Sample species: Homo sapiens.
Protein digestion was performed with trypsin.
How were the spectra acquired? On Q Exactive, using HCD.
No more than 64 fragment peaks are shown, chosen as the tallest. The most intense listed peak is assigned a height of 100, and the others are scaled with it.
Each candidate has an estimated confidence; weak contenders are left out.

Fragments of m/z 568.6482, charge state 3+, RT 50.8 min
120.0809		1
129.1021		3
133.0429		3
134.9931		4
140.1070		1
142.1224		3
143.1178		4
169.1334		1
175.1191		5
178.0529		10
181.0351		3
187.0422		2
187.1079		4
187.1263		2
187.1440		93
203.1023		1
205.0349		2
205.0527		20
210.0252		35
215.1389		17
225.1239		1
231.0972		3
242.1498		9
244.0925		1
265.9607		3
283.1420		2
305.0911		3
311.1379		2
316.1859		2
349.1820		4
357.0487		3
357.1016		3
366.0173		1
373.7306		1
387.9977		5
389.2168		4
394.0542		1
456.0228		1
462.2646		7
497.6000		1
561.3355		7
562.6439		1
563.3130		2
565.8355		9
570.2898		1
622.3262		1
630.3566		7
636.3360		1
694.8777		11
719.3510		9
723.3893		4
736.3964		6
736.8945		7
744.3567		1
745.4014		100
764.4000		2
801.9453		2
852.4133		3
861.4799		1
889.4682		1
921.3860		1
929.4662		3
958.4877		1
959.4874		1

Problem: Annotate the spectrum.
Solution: 175.1191 y1, 349.1820 y3, 462.2646 y4, 561.3355 y5, 373.7306 y7++, 861.4799 y8, 565.8355 y10++, 630.3566 y11++, 694.8777 y12++, 745.4014 y13++, 801.9453 y14++, 215.1389 b2, 316.1859 b3, 958.4877 b8, 736.3964 y13-H2O++, 736.8945 y13-NH3++, 187.1440 a2, 562.6439 prec-H2O+++, 203.1023 internal-TE-CO, 231.0972 internal-TE, 959.4874 b8 isotope

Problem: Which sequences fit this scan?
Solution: TITEEIRDGKVISSR (confident)

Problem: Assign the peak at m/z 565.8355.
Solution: m/z 565.8355 = y10++; the last 10 residues (IRDGKVISSR), charge 2+.

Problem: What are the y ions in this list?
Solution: y1, y3, y4, y5, y7, y8, y10, y11, y12, y13 and y14.

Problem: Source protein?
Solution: Keratin, type I cuticular Ha6 (KRT36, O76013), residues 445 to 459.